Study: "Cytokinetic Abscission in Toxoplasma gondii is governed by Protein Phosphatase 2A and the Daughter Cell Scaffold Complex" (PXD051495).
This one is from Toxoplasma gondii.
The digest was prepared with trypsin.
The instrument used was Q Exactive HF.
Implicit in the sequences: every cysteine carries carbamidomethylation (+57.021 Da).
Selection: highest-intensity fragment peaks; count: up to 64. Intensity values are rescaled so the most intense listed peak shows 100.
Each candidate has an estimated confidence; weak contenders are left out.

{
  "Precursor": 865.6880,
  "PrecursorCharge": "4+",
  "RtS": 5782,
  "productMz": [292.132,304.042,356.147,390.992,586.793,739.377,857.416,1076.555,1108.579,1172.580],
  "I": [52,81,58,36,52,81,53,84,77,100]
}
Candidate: AYGLTTPEEIVAPSLM[+15.9949]AQNATLPFAHIDM[+15.9949]LGR, 60%
Annotation:
1172.580,y_10
356.147,int. PEE
857.416,y_7
586.793,y_10++
292.132,b_3